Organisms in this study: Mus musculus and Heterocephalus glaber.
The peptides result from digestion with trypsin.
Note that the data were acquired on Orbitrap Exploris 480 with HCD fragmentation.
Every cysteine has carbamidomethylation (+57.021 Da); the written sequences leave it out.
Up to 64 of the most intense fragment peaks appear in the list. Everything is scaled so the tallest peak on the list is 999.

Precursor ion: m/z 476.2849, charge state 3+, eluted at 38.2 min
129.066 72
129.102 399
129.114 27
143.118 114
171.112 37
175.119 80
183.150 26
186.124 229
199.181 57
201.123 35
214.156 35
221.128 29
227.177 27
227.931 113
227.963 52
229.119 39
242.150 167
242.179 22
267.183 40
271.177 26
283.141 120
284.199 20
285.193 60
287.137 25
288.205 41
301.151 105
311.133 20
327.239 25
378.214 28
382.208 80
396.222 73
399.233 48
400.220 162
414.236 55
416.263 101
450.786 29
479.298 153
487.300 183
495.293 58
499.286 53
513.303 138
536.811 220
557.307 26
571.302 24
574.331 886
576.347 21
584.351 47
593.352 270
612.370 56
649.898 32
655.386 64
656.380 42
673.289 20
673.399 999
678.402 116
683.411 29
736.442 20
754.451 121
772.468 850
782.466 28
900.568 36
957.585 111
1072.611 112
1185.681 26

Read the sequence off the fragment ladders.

Precursor at m/z 476.2849 and 3+, hence neutral mass 1425.833 Da.

y series (read from the C-terminus; start 19.018, water plus a proton):
y1 175.119: +156.101 = R
y2 288.205: +113.086 = L/I
y3 416.263: +128.058 = Q
y4 487.300: +71.037 = A
y5 574.331: +87.031 = S
y6 673.399: +99.068 = V
y7 772.468: +99.069 = V
y8 900.568: +128.100 = K
y9 957.585: +57.017 = G
y10 1072.611: +115.026 = D
Between the last y ion and the whole peptide (MH+): 354.23 = an unassigned stretch

We read the b series from the N-terminus, starting from a proton (1.007):
b? 129.066: +128.059 = tentatively Q, or A + G, order unknown
b? 242.150: +113.084 = L/I
b? 655.386: +413.236 = an unassigned stretch
b? 754.451: +99.065 = V

Joining the ladders at b 242.150 and y 1072.611: 113.09 = L/I

Sequence with mass gaps: [gap 128.059]LLDGKVVSAQLR. L is written for L/I.

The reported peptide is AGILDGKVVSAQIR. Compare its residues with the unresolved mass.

AG accounts for the 128.059 gap (calc. 128.059).
The whole peptide comes to 1425.830 Da, against 1425.833 measured.

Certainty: almost certain
Peaks accounted for: y6 = 673.40, y5 = 574.33, y7 = 772.47, y11++ = 593.35, GK internal = 186.12, y10++ = 536.81, y4 = 487.30, b3 = 242.15, DGKV internal = 400.22, y9++ = 479.30, b8 = 754.45, y13++ = 678.40, GI-CO internal = 143.12, y10 = 1072.61, y9 = 957.59, DGK internal = 301.15, y3 = 416.26, y1 = 175.12, b2 = 129.07, b7 = 655.39, GKV internal = 285.19, IL-CO internal = 199.18, LDGK internal = 414.24, y3-NH3 = 399.23, y11-H2O++ = 584.35, y6-NH3 = 656.38, y2 = 288.21, LD internal = 229.12, GI internal = 171.11, y8 = 900.57, LD-CO internal = 201.12, a3 = 214.16, y12++ = 649.90, y8++ = 450.79, IL internal = 227.18, R immonium = 129.11, y2-NH3 = 271.18, y5-NH3 = 557.31, SAQ internal = 287.14, KVV internal = 327.24, GIL internal = 284.20, b8-H2O = 736.44